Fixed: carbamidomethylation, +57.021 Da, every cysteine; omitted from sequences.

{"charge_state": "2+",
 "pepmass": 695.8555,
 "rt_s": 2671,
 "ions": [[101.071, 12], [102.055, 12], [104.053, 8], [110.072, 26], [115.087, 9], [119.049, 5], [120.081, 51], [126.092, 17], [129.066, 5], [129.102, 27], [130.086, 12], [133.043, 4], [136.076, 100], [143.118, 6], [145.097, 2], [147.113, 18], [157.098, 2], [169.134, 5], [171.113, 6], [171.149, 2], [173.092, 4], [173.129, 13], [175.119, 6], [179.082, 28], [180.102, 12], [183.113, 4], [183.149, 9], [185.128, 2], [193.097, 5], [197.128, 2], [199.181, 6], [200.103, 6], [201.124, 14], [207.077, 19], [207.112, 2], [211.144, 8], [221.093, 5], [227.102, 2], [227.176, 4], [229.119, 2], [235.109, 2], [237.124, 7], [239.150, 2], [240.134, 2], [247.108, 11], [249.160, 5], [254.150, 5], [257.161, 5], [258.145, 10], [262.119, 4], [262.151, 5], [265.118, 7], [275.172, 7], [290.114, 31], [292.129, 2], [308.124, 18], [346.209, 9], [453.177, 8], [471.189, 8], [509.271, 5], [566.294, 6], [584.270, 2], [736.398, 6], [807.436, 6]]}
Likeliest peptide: (carb)-YTYLAAVGYAQK (fairly confident)
Modifications: carbamylation on the N-terminus | Calculated mass: 1389.6929 Da | Intensity explained: 61% | Neutral mass: 1389.696 Da | Order not shown by the fragments: A6-V7
Interpreted peaks:
immonium Y	136.076
b2-18	290.114
a1	179.082
y1-18	129.102
b1	207.077
b2	308.124
y1	147.113
immonium Q	101.071
y1-17	130.086
internal TY-18	247.108
y2-17	258.145
y3	346.209
b3-18	453.177
b3	471.189
internal TY	265.118
internal TY-28	237.124
y2	275.172
y8	807.436
y5	566.294
internal AV-28	143.118
internal AV	171.113
internal AQ	200.103
y7	736.398
internal GY-28	193.097
y2-18	257.161
y4	509.271
internal GY	221.093
b4	584.270
internal YA-28	207.112
internal VG	157.098
internal YA	235.109
internal GYA	292.129
internal LA	185.128

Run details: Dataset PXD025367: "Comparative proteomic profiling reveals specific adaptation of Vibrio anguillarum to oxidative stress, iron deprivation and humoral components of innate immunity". Source organism: Vibrio anguillarum. The proteins had been digested by trypsin. Run on Q Exactive, fragmented with HCD.